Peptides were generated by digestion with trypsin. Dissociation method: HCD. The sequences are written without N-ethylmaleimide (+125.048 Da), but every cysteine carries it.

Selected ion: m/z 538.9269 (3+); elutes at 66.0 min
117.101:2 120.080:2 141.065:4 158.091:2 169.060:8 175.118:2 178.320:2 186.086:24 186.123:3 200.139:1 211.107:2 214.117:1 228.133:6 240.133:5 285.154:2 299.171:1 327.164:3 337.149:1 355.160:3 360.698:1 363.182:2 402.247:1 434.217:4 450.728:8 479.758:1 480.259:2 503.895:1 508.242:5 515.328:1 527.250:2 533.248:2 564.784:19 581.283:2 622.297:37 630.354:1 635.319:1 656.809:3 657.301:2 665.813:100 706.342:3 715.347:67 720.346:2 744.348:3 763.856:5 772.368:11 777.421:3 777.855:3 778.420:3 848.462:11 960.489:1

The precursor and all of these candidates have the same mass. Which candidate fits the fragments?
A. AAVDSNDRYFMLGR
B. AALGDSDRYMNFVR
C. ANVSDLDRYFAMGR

ANVSDLDRYFAMGR, option C. Matches (b and y ions) = 2 for A, 2 for B and 14 for C.

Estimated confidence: confident
Fragment annotation: 175.118 y1, 363.182 y3, 434.217 y4, 581.283 y5, 744.348 y6, 450.728 y7++, 508.242 y8++, 564.784 y9++, 622.297 y10++, 665.813 y11++, 715.347 y12++, 772.368 y13++, 186.086 b2, 285.154 b3, 656.809 y11-H2O++, 657.301 y11-NH3++, 706.342 y12-H2O++, 763.856 y13-NH3++, 169.060 b2-NH3, 355.160 b4-NH3, 158.091 a2, 533.248 p-NH3+++, 186.123 int NV-CO, 214.117 int NV, 120.080 imm F